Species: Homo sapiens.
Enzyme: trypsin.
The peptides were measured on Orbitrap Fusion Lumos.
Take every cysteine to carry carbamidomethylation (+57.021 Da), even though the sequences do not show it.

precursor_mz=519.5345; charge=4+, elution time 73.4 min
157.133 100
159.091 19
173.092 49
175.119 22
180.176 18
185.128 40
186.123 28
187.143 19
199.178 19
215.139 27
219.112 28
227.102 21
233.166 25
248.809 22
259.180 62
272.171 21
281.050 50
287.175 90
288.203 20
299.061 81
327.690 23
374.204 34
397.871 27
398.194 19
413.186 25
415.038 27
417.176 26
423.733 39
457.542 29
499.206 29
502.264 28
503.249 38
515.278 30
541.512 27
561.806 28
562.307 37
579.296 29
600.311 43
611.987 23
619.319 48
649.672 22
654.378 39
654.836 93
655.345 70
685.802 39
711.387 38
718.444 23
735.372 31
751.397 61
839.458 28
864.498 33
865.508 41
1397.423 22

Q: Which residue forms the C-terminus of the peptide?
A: Arginine, written R.

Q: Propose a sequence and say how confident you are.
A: KLFQHIADYLPSYARPR
Est. probability: 0.99
Other possibilities: none

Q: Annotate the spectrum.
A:
* 175.119 = y1 +R
* 272.171 = y2 +P
* 423.733 = y7(2+)
* 561.806 = y9(2+) +YL
* 619.319 = y10(2+) +D
* 654.836 = y11(2+) +A
* 711.387 = y12(2+) +I
* 611.987 = y15(3+) +FQH
* 649.672 = y16(3+) +L
* 654.378 = b5
* 327.690 = b5(2+)
* 186.123 = b3-H2O(2+)
* 655.345 = b11-NH3(2+)
* 515.278 = parent-NH3(4+)
* 562.307 = y9(2+) 13C

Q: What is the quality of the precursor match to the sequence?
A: The mass error is -1.1 ppm, as the calculated m/z is 519.5351.

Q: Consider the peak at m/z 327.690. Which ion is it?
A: The peak at m/z 327.690 is b5(2+): the first 5 residues (KLFQH), charge 2+.